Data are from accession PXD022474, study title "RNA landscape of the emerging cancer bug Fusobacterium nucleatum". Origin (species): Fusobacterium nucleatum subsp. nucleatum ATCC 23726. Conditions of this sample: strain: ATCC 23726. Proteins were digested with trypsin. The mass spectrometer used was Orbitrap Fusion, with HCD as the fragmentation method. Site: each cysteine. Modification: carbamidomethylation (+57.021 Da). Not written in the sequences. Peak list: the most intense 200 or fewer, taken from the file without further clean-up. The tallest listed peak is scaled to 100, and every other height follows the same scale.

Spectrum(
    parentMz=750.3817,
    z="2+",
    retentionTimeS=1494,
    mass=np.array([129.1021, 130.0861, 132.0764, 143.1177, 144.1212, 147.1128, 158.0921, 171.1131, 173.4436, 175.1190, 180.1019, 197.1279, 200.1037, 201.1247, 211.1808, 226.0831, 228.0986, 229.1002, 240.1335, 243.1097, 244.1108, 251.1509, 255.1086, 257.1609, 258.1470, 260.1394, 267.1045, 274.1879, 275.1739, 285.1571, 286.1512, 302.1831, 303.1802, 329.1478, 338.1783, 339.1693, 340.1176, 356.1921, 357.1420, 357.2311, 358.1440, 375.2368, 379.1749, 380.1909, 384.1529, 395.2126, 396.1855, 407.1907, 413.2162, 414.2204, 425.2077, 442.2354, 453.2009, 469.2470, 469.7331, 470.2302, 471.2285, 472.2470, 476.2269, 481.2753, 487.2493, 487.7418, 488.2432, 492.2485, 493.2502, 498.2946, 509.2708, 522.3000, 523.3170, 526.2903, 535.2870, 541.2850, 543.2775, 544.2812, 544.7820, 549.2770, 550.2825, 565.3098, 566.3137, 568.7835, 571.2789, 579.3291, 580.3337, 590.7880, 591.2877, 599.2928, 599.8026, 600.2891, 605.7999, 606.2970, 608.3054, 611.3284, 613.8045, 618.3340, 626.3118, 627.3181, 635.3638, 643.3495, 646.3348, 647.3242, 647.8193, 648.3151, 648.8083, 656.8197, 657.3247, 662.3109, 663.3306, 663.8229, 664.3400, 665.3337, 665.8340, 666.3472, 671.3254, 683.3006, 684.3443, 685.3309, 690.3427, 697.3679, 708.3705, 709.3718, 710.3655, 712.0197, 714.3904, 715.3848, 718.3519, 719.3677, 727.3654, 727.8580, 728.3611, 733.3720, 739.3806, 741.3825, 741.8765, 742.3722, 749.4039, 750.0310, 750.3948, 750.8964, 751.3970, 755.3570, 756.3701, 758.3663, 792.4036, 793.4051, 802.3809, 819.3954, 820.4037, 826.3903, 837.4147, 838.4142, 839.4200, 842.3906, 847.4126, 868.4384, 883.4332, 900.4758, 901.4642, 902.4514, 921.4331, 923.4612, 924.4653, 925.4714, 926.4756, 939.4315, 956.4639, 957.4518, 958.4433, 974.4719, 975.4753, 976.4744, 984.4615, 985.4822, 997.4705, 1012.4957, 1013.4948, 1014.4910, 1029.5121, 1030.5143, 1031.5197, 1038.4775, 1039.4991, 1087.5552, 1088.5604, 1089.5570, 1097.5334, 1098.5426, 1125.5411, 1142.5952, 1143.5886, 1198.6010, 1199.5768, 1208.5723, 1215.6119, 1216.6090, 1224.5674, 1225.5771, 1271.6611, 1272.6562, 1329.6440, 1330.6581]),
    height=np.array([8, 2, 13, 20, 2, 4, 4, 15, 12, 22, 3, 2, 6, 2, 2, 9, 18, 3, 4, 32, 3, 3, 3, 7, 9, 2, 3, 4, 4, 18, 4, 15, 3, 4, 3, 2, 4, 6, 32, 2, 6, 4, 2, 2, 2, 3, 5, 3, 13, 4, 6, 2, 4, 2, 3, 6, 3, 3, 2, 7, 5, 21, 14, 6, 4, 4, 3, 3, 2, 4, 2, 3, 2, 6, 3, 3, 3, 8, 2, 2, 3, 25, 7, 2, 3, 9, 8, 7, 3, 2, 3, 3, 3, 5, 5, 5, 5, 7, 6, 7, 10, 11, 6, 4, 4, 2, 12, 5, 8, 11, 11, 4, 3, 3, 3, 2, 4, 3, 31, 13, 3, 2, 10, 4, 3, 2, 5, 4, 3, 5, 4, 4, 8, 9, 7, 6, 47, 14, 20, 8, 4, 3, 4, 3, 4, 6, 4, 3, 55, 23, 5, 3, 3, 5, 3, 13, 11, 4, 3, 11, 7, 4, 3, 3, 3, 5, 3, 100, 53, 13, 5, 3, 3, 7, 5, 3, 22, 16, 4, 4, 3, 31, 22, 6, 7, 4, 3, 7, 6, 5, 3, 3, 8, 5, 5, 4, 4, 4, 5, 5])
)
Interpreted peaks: y1 at 175.1190, y2 at 274.1879, y3 at 375.2368, y4 at 522.3000, y5 at 579.3291, y6 at 708.3705, y7 at 837.4147, y8 at 974.4719, y8(2+) at 487.7418, y9 at 1087.5552, y9(2+) at 544.2812, y10 at 1215.6119, y10(2+) at 608.3054, y11(2+) at 665.3337, b2 at 171.1131, b3 at 285.1571, b4 at 413.2162, b7 at 792.4036, b10 at 1125.5411, b12(2+) at 663.3306, y1-NH3 at 158.0921, y7-H2O at 819.3954, y8-H2O at 956.4639, y8-NH3 at 957.4518, y10-NH3 at 1198.6010, y10-NH3(2+) at 599.8026, y11-NH3(2+) at 656.8197, b4-NH3 at 396.1855, b5-NH3 at 509.2708, b6-NH3 at 646.3348, b11-H2O at 1208.5723, a2 at 143.1177, a3 at 257.1609, p-H2O(2+) at 741.3825, p-NH3(2+) at 741.8765, internal TV at 201.1247, internal NQ at 243.1097, internal LH at 251.1509, internal INQ at 356.1921, internal LHE at 380.1909, internal NQLH at 493.2502, a2 M+1 at 144.1212, internal NQ M+1 at 244.1108, b4 M+1 at 414.2204, y8(2+) M+1 at 488.2432, y9(2+) M+1 at 544.7820, y5 M+1 at 580.3337, y11-NH3(2+) M+1 at 657.3247, y11(2+) M+1 at 665.8340, y6 M+1 at 709.3718, p-NH3(2+) M+1 at 742.3722, b7 M+1 at 793.4051, y7-H2O M+1 at 820.4037, y7 M+1 at 838.4142, y7 M+2 at 839.4200, y8 M+1 at 975.4753, y8 M+2 at 976.4744, y9 M+1 at 1088.5604, y9 M+2 at 1089.5570, y10 M+1 at 1216.6090
Possible identities:
#1 GINQLHEEGFTVR, probability 99%
Mods: none | Precursor mass error: -2.7 ppm | Backbone bonds with an ion: 11 of 12 | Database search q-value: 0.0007 | Protein match: ATPase, AAA family (spoVK, D5RFJ7) | Protein positions: 351-363 | Measured neutral mass: 1498.749 Da | Order taken from the database: G1-I2